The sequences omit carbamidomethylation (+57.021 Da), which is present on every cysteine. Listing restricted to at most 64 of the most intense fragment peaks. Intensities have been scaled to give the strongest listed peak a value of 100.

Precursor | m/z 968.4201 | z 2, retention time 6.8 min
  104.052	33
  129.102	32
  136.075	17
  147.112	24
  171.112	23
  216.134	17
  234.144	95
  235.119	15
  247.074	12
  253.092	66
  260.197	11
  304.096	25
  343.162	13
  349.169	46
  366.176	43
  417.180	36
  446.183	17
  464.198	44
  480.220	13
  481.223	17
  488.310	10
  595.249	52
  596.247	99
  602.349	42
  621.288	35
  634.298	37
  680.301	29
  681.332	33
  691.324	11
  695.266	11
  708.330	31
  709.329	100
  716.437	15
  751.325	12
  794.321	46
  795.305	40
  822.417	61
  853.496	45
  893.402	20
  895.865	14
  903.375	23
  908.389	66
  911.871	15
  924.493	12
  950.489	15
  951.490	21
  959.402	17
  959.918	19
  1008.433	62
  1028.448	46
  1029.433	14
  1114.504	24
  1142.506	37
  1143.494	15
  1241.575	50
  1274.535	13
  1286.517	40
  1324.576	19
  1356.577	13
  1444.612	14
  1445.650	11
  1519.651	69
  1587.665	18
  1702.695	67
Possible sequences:
* LGMDYDGRPHCGLDDSK	99%
Mods: only the fixed ones
Elemental formula: C79H122N24O29S2
Theoretical neutral mass: 1934.8251 Da
Precursor mass error: +0.3 ppm
Matched intensity: 51%
Bonds covered: 12 of 16
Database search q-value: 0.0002
Neutral mass: 1934.826 Da
Order taken from the database: M3-D4, G7-R8, P9-H10, G12-L13
Annotation: imm(M) at 104.052, y1-H2O at 129.102, imm(Y) at 136.075, y1 at 147.112, b2 at 171.112, y2-H2O at 216.134, y2 at 234.144, int PH at 235.119, int MD at 247.074, int GMD at 304.096, y3 at 349.169, b4 at 417.180, y4-H2O at 446.183, y4 at 464.198, y11^2 at 621.288, y6 at 634.298, b6 at 695.266, y13-H2O^2 at 751.325, y7 at 794.321, y16-NH3^2 at 903.375, b8 at 908.389, y16^2 at 911.871, precursor-H2O^2 at 959.402, precursor-NH3^2 at 959.918, y9 at 1028.448, a10 at 1114.504, b10 at 1142.506, y11 at 1241.575, y12 at 1356.577, y13 at 1519.651, b14 at 1587.665, b15 at 1702.695

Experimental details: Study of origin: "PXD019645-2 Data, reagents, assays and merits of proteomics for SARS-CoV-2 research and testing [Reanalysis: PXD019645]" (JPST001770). The study provides deep-scale proteomes of cell lines used in SARS-CoV-2 research (Calu-3, Caco-2, ACE2-transfected A549 and Vero E6) and follows proteome changes in Vero E6 cells on viral infection. It also builds spectral libraries for DIA and PRM assays of SARS-CoV-2 proteins. Protease: trypsin. Tandem mass spectra were obtained on Orbitrap Fusion Lumos.